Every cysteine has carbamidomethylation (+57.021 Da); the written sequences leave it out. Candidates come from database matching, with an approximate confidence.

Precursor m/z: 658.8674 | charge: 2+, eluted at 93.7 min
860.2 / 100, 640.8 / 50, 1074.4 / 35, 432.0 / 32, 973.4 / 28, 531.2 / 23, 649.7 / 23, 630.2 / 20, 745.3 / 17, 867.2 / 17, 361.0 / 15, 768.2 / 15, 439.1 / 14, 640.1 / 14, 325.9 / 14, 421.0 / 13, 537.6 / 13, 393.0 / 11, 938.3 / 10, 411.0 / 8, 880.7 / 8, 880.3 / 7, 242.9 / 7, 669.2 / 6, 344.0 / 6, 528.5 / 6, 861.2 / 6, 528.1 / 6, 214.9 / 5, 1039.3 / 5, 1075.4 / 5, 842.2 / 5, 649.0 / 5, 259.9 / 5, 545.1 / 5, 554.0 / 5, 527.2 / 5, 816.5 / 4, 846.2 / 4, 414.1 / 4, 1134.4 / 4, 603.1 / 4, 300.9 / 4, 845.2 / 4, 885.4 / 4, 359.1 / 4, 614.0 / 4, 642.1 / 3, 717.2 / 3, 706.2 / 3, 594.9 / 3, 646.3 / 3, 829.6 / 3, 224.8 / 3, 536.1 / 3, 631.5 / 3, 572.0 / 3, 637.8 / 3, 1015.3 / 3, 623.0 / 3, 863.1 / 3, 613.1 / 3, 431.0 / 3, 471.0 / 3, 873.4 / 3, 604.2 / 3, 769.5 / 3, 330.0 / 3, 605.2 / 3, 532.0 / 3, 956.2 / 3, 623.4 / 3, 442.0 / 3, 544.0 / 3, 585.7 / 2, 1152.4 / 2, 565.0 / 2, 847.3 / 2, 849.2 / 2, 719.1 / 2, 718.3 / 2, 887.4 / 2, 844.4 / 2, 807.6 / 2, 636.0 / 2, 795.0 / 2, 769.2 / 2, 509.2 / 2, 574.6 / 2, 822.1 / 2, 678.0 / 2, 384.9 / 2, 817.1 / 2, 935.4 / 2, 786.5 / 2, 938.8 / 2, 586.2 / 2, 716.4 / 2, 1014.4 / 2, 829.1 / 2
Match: ELTIDDVVATLK
Match confidence: firm
Modifications: none | Error: -2.5 ppm | Matched intensity: 60% | Neutral mass: 1315.720 Da | Order not shown by the fragments: E1-L2, L11-K12
Annotation: 259.9 -> y2, 361.0 -> y3, 432.0 -> y4, 531.2 -> y5, 630.2 -> y6, 745.3 -> y7, 860.2 -> y8, 973.4 -> y9, 1074.4 -> y10, 537.6 -> y10²⁺, 242.9 -> b2, 572.0 -> b5, 885.4 -> b8, 956.2 -> b9, 414.1 -> y4-H2O, 842.2 -> y8-H2O, 325.9 -> b3-H2O, 439.1 -> b4-H2O, 554.0 -> b5-H2O, 669.2 -> b6-H2O, 768.2 -> b7-H2O, 867.2 -> b8-H2O, 938.3 -> b9-H2O, 1039.3 -> b10-H2O, 1152.4 -> b11-H2O, 214.9 -> a2, 649.7 -> precursor-H2O²⁺, 769.2 -> b7-H2O 13C, 861.2 -> y8 13C, 1075.4 -> y10 13C

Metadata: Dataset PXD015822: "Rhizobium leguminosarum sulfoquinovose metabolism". Species sampled: Rhizobium cf. leguminosarum. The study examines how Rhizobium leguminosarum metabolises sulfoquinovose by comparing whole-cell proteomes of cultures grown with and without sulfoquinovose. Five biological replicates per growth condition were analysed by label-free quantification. Sample details: material: whole cell lysate; treatment: sulfoquinovose. Digestion enzyme: trypsin. Peptides were fragmented with CID and the spectra were recorded on LTQ Orbitrap Elite. Fragments were measured at unit resolution, so match them within 0.5 m/z.